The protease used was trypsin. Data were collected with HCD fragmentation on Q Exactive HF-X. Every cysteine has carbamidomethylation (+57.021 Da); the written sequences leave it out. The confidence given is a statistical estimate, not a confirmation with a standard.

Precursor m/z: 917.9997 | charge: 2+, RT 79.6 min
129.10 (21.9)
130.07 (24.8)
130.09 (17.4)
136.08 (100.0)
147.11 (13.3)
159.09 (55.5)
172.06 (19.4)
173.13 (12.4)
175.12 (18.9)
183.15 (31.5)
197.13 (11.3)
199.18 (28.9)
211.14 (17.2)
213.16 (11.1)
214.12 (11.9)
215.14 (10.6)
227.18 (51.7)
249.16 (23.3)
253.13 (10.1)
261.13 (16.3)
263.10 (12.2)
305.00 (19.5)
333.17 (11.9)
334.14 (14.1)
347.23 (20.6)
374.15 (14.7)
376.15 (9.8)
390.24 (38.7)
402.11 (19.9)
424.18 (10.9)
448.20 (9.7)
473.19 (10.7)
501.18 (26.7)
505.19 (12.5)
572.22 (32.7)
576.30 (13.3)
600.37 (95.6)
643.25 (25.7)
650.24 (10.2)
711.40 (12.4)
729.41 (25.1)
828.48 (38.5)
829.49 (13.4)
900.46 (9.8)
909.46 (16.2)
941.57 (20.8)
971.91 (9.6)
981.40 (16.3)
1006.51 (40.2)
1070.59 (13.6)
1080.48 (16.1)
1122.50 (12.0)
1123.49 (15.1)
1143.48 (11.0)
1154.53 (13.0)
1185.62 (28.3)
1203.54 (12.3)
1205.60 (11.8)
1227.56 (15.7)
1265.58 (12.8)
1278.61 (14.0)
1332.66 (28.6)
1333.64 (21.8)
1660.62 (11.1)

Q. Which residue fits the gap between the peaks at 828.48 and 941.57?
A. The residue matching the gap of 113.09 is leucine or isoleucine (L/I), residue mass 113.08.

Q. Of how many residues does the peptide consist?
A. 16 amino acid residues.

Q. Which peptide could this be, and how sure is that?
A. LLYLM[Oxidation]DEIVEPGVTVK (very strong, 99%)

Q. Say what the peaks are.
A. 129.10: y1-H2O, 130.09: y1-NH3, 136.08: Y immonium, 147.11: y1, 199.18: a2, 227.18: b2, 347.23: y3, 376.15: internal-LM[Oxidation]D, 390.24: b3, 424.18: internal-YLM[Oxidation], 505.19: internal-LM[Oxidation]DE, 600.37: y6, 711.40: y7-H2O, 729.41: y7, 828.48: y8, 941.57: y9, 1070.59: y10, 1185.62: y11, 1332.66: b11